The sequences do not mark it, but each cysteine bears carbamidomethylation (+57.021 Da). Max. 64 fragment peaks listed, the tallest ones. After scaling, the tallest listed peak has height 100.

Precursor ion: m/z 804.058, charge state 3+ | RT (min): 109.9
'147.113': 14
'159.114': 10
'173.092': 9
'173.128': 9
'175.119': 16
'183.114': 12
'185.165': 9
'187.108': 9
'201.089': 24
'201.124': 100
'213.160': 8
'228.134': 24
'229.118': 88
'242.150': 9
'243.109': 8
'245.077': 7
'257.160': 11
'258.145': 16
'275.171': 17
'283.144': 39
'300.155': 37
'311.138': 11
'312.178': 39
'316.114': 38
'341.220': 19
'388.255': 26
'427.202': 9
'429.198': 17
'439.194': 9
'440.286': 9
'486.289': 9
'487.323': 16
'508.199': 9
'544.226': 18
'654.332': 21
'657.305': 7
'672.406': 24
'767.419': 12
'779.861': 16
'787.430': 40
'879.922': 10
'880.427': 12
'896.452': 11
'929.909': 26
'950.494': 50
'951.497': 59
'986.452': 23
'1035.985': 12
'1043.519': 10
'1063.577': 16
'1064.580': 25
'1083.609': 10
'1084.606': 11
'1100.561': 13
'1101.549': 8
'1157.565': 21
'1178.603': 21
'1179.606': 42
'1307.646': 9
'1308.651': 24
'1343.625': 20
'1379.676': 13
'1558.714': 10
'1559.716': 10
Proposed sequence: FYQNVSISQGEGGFEINLDHR, probability 90%
Modified residues: none | Share of listed intensity explained: 22% | Backbone bonds with an ion: 14 of 20 | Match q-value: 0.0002
Peaks accounted for:
* 175.12 = y1
* 283.14 = a2
* 311.14 = b2
* 312.18 = y2
* 427.20 = y3
* 439.19 = b3
* 654.33 = y5
* 767.42 = y6
* 779.86 = y14^2
* 879.92 = y16^2
* 880.43 = y16^2 13C
* 896.45 = y7
* 1043.52 = y8
* 1100.56 = y9
* 1157.57 = y10
* 1343.63 = y12
* 1558.71 = y14
* 1559.72 = y14 13C
Likely also present: DLAEDLYDGQVLQK, 2+, precursor 803.90. Ions: y1 147.11, b2 229.12, y2 275.17, b3 300.16, y3 388.26, b4 429.20, y4 487.32, b5 544.23, b6 657.31, y7 787.43, y8 950.49, y9 1063.58, y10 1178.60, y11 1307.65

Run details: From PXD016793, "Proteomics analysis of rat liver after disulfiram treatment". The sample was prepared from Rattus norvegicus. Sample conditions: strain: Sprague-Dawley; material: liver; treatment: none (standard diet alone); dose: 0 mg/kg body weight; medium: standard diet; time: 12 weeks. Proteins were cut into peptides with trypsin. MS2 spectra: HCD, acquired on Q Exactive.